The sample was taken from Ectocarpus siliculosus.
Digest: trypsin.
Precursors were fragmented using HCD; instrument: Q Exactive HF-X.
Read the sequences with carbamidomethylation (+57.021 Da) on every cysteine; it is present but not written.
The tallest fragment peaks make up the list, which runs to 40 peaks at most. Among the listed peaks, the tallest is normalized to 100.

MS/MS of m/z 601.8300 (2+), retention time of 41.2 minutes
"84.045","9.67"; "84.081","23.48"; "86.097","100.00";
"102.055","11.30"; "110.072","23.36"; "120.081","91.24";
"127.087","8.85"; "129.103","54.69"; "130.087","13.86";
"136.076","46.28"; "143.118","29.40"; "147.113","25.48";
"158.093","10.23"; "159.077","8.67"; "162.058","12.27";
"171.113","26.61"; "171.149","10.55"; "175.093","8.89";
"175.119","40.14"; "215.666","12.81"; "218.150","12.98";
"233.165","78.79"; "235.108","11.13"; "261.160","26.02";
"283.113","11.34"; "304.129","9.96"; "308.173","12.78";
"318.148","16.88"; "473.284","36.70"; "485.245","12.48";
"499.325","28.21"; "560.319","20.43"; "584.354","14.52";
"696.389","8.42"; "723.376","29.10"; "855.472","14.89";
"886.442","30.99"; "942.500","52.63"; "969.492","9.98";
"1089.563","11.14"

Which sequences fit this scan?
IFSGNANPALAK
Assignment confidence: 0.99
Runners-up: none

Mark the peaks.
ion	m/z
Imm-K-NH3	84.081
Imm-L/I	86.097
Imm-F	120.081
y1-H2O+	129.103
y1-NH3+	130.087
y1+	147.113
y2+	218.150
a2+	233.165
internal-FS	235.108
b2+	261.160
y5+	499.325
y9+	855.472
y10+	942.500
y11+	1089.563